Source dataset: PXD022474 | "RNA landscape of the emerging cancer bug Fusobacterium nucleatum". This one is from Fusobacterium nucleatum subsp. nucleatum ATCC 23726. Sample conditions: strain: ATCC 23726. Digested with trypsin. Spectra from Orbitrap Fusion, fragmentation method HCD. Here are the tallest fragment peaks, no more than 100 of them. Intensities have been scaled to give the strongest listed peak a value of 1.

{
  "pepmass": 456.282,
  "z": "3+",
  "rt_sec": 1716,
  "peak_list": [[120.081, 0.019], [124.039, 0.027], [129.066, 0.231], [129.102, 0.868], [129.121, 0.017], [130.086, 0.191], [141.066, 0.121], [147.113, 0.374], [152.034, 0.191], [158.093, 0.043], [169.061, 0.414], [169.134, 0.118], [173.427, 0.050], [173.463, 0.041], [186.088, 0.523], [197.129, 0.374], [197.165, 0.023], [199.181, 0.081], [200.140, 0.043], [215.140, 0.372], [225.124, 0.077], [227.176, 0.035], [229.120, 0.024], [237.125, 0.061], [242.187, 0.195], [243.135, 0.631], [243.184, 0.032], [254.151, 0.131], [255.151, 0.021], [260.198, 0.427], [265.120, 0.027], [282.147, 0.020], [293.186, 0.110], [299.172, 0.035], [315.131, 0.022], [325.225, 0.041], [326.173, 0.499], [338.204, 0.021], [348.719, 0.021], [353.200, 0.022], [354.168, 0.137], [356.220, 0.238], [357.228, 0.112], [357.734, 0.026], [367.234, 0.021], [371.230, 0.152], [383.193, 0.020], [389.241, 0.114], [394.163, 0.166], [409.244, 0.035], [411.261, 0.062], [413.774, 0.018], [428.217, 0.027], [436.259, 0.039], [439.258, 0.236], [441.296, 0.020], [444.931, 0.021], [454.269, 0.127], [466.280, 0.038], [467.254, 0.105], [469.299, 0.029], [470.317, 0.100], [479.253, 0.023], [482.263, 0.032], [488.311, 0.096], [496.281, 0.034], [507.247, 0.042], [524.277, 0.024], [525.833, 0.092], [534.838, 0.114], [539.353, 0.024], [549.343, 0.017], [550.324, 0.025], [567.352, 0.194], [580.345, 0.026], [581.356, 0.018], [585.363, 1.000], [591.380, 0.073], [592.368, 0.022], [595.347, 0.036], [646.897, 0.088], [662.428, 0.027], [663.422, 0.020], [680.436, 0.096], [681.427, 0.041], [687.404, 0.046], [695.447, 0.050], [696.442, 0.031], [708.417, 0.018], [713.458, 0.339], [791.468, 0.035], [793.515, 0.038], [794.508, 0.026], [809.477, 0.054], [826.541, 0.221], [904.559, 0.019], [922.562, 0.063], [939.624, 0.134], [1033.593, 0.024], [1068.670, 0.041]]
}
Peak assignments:
ion	m/z
y1-H2O	129.10
y1-NH3	130.09
y1	147.11
a2	158.09
b2-NH3	169.06
internal PV-CO	169.13
b2	186.09
internal PV	197.13
internal LL-CO	199.18
internal IE-CO	215.14
internal IE-H2O	225.12
internal LL	227.18
internal VE	229.12
y2-H2O	242.19
internal IE	243.14
y2	260.20
b3-NH3	282.15
y5²⁺	293.19
b3	299.17
internal KPV	325.23
internal PVE	326.17
y6-NH3²⁺	348.72
internal IEL	356.22
y3-H2O	371.23
y3	389.24
y7²⁺	413.77
b4	428.22
internal PVEI	439.26
internal KPVE	454.27
y8²⁺	470.32
y4	488.31
b5-NH3	524.28
y9-H2O²⁺	525.83
y9²⁺	534.84
y5-H2O	567.35
y5	585.36
y10²⁺	591.38
y11-NH3²⁺	646.90
y6-H2O	695.45
y6	713.46
y7	826.54
y8	939.62
y9	1068.67
Suggested sequence: GQIELLKPVEIK (confidence 0.99)
PTMs: none | Monoisotopic mass: 1365.8232 Da | Explained intensity: 76% | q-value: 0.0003 | Source protein: ATP-dependent Clp protease ATP-binding subunit ClpX (clpX, D5RDI6) | Neutral mass: 1365.824 Da